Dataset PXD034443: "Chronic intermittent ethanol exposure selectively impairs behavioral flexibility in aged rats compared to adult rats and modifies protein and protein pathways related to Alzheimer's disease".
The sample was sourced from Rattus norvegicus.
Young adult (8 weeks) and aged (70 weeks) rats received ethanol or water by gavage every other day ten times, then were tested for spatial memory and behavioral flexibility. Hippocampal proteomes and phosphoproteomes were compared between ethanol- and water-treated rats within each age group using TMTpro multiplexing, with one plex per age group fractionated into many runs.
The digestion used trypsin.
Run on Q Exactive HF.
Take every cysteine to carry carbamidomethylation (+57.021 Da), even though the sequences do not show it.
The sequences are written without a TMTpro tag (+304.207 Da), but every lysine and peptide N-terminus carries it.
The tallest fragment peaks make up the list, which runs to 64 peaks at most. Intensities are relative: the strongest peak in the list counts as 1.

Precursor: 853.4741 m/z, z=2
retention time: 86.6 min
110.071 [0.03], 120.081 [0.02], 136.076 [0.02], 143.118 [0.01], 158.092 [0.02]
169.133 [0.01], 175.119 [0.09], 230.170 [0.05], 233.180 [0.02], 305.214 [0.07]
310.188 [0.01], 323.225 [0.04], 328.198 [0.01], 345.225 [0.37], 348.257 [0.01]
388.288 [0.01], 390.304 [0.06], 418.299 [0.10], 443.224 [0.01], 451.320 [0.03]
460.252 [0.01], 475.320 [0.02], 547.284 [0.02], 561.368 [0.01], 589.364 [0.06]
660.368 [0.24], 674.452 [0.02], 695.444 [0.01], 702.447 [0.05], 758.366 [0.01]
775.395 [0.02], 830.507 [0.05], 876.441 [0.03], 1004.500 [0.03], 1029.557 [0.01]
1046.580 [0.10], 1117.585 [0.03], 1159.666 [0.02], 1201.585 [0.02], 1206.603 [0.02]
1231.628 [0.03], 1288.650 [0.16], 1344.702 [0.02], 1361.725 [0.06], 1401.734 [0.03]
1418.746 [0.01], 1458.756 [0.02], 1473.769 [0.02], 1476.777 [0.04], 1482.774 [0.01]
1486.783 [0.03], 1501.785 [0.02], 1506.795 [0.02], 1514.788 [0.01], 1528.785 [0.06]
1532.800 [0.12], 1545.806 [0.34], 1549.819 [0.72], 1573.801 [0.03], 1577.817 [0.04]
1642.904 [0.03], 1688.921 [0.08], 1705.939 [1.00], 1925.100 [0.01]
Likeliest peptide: IGNLQTDLSDGLR
Confidence: almost certain
Modifications: only the fixed ones
Formula: C66[13C]7H125N19[15N]2O25
Mass error: +0.3 ppm
Share of listed intensity explained: 59%
Cleavages seen: 12 of 12
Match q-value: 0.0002
From protein: Filamin B (Flnb, A0A0G2JXT8)
Location: 37-49
Neutral mass: 1704.934 Da
Residues the ladder does not order: none
Marked peaks:
158.092 → y1-NH3
175.119 → y1
305.214 → cleaved tag
328.198 → y3-NH3
345.225 → y3
390.304 → a1
418.299 → b1
443.224 → y4-NH3
460.252 → y4
475.320 → b2
547.284 → y5
561.368 → a3
589.364 → b3
660.368 → y6
674.452 → a4
702.447 → b4
758.366 → y7-NH3
775.395 → y7
830.507 → b5
876.441 → y8
1004.500 → y9
1029.557 → b7-NH3
1046.580 → b7
1117.585 → y10
1159.666 → b8
1231.628 → y11
1288.650 → y12
1344.702 → b10-NH3
1361.725 → b10
1418.746 → b11
1705.939 → p